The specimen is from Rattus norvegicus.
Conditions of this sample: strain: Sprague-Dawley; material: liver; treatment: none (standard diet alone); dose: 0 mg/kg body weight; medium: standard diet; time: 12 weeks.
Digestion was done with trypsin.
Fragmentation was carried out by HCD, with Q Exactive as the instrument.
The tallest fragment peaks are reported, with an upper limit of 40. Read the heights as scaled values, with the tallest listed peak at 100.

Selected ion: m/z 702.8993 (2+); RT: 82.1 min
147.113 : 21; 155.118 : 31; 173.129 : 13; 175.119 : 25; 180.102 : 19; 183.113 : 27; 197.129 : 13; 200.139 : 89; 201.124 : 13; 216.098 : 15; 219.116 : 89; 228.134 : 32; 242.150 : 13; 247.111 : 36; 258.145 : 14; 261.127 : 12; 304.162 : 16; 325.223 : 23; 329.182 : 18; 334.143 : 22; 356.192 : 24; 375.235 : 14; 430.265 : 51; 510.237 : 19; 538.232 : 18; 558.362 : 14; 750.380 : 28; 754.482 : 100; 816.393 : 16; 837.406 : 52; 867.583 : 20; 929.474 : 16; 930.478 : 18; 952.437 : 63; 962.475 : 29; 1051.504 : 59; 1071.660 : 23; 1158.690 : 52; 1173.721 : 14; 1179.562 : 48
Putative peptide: M[Oxidation]VSGFIPVKPSVK (0.99)
Modifications: oxidation on M1 | Mass error: -0.4 ppm | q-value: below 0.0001 | Neutral mass: 1403.784 Da
Matched peaks:
147.113 : 21 y1; 155.118 : 31 unassigned; 173.129 : 13 unassigned; 175.119 : 25 unassigned; 180.102 : 19 unassigned; 183.113 : 27 b2-CH4SO; 197.129 : 13 unassigned; 200.139 : 89 unassigned; 201.124 : 13 unassigned; 216.098 : 15 unassigned; 219.116 : 89 a2; 228.134 : 32 unassigned; 242.150 : 13 unassigned; 247.111 : 36 b2; 258.145 : 14 unassigned; 261.127 : 12 unassigned; 304.162 : 16 unassigned; 325.223 : 23 internal PVK; 329.182 : 18 unassigned; 334.143 : 22 b3; 356.192 : 24 unassigned; 375.235 : 14 unassigned; 430.265 : 51 y4; 510.237 : 19 a5; 538.232 : 18 b5; 558.362 : 14 y5; 750.380 : 28 unassigned; 754.482 : 100 y7; 816.393 : 16 unassigned; 837.406 : 52 unassigned; 867.583 : 20 unassigned; 929.474 : 16 unassigned; 930.478 : 18 unassigned; 952.437 : 63 unassigned; 962.475 : 29 unassigned; 1051.504 : 59 unassigned; 1071.660 : 23 y10; 1158.690 : 52 y11; 1173.721 : 14 unassigned; 1179.562 : 48 unassigned
Likely also present: NIQVDSPYDISR, 2+, precursor 703.85. Ions: y1 175.119; b2 228.134; b3 356.192; y3 375.235; y6 750.380; y7 837.406; y8 952.437; y9 1051.504; y10 1179.562